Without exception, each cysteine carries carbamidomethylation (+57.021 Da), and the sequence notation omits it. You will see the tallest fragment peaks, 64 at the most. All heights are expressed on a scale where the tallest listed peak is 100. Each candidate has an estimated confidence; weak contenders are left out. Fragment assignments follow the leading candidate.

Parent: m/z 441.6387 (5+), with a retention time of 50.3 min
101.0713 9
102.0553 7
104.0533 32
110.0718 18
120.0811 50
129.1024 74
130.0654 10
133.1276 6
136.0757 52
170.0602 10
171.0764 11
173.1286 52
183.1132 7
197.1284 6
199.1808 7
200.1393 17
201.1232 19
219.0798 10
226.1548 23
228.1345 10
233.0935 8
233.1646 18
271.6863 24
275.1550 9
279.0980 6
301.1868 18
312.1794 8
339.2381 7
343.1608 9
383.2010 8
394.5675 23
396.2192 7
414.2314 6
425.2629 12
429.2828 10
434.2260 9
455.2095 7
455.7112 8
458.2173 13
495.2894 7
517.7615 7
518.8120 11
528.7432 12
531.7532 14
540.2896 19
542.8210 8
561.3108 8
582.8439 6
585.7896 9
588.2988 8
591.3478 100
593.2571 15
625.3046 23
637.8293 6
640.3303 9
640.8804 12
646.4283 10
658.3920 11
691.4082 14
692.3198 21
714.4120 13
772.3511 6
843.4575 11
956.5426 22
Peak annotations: 301.1868 (y3), 429.2828 (y4), 271.6863 (y5++), 714.4120 (y7), 843.4575 (y8), 956.5426 (y9), 542.8210 (y10++), 591.3478 (y11++), 394.5675 (y11+++), 640.8804 (y12++), 691.4082 (y13++), 414.2314 (b4), 692.3198 (b6), 129.1024 (y1-H2O), 226.1548 (y2-H2O), 396.2192 (b4-H2O), 339.2381 (int PKL), 640.3303 (int PKLEGD), 102.0553 (imm. E), 104.0533 (imm. M), 136.0757 (imm. Y)
Plausible peptides:
#1 VKGEYDMTVPKLEGDLKGPK (secure)
Modified residues: none | Monoisotopic mass: 2203.1559 Da | Cleavages seen: 12 of 19 | From protein: Neuroblast differentiation-associated protein AHNAK (AHNAK, Q09666) | Residues: 960-979 | Taxon: Homo sapiens | Neutral mass: 2203.157 Da

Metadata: Source organism: Homo sapiens. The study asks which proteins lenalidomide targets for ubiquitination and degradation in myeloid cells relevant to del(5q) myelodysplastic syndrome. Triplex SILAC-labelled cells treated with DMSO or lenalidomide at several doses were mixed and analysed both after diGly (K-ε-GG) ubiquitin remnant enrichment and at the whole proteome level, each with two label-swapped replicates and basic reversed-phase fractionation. The sample: extract: whole proteome; method: triplex SILAC (light/medium/heavy), basic reversed-phase fractionation, Q Exactive; silac mix: light DMSO, medium lenalidomide 1 uM, heavy lenalidomide 10 uM; fraction: 04. Protease for the digest: trypsin. MS2 fragmentation method: HCD.